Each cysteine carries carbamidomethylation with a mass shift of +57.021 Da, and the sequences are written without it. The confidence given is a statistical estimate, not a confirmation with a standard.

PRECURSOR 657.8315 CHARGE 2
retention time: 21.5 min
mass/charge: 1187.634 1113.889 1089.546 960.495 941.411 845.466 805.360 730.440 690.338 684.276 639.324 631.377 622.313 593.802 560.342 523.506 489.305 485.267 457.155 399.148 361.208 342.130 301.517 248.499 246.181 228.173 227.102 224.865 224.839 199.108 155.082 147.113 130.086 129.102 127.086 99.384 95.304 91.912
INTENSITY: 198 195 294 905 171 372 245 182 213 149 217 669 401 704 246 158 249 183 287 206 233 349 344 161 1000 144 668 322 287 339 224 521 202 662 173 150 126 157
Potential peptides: {"AGPEDDVAAKDVK": 0.99}
Mods: none
Elemental formula: C55H91N15O22
Mass error: +1.6 ppm
Explained intensity: 75%
Backbone bonds with an ion: 12 of 12
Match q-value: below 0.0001
Measured neutral mass: 1313.648 Da
Fragment matches: int GP-CO 127.086 | y1-H2O+ 129.102 | y1-NH3+ 130.086 | y1+ 147.113 | int GP 155.082 | int PE-CO 199.108 | int PE 227.102 | y2-H2O+ 228.173 | y2+ 246.181 | int PED 342.130 | y3+ 361.208 | int GPED 399.148 | int PEDD 457.155 | y4+ 489.305 | y5+ 560.342 | y11++ 593.802 | y12++ 622.313 | y6+ 631.377 | b7+ 684.276 | y7+ 730.440 | y8+ 845.466 | y9+ 960.495 | y10+ 1089.546

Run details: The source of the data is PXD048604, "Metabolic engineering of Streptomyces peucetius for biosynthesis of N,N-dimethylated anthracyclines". Organism of origin: Streptomyces peucetius subsp. caesius. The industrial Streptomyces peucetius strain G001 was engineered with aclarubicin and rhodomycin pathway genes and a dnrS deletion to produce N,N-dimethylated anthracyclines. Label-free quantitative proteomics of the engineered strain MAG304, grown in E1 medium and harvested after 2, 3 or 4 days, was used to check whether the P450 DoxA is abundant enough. Peptides were generated by digestion with trypsin. For these measurements the instrument was Q Exactive HF and fragmentation was done by HCD.